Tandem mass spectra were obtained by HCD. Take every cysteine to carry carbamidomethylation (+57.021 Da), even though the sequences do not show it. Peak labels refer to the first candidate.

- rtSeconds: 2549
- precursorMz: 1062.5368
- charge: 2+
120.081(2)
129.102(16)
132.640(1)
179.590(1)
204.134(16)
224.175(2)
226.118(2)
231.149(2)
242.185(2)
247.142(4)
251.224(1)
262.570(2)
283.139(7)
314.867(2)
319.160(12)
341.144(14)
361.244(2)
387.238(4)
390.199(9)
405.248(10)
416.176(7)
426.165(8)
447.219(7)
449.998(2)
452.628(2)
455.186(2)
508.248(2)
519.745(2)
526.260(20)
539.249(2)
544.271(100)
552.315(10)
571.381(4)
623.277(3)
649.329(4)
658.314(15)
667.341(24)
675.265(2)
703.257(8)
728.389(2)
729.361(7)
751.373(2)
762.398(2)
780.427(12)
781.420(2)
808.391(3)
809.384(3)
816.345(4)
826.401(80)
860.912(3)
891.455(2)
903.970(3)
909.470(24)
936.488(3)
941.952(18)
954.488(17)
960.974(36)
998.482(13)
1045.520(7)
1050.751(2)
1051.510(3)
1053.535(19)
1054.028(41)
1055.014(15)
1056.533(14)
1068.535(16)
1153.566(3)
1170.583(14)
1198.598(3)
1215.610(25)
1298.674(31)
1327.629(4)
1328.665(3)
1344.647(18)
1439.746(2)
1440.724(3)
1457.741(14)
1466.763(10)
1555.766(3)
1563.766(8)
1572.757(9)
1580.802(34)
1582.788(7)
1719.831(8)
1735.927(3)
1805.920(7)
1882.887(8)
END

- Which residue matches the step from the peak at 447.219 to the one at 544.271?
  Observed 97.052, residue mass 97.053, matched to proline (P).

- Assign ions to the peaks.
  204.134 y2, 319.160 y3, 390.199 y4, 447.219 y5, 544.271 y6, 658.314 y7, 826.401 y9, 954.488 y10, 1068.535 y11, 1215.610 y12, 1344.647 y13, 1457.741 y14, 1572.757 y15, 1719.831 y16, 1882.887 y17, 941.952 y17++, 998.482 y18++, 242.185 b2, 405.248 b3, 552.315 b4, 667.341 b5, 780.427 b6, 909.470 b7, 1056.533 b8, 1170.583 b9, 1298.674 b10, 1466.763 b12, 1580.802 b13, 1805.920 b16, 960.974 b17++, 129.102 y1-H2O, 526.260 y6-H2O, 808.391 y9-H2O, 809.384 y9-NH3, 936.488 y10-H2O, 1051.510 y11-NH3, 1327.629 y13-NH3, 1440.724 y14-NH3, 224.175 b2-H2O, 387.238 b3-H2O, 649.329 b5-H2O, 891.455 b7-H2O, 1153.566 b9-NH3, 1563.766 b13-NH3, 1053.535 p-H2O++, 1054.028 p-NH3++, 226.118 internal PGA, 283.139 internal PAN, 341.144 internal PGAD, 426.165 internal YFD, 508.248 internal PANPGA, 539.249 internal LYFD, 120.081 immonium F

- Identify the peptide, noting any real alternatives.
  KLYFDLEFNKPANPGADGK
ID confidence: secure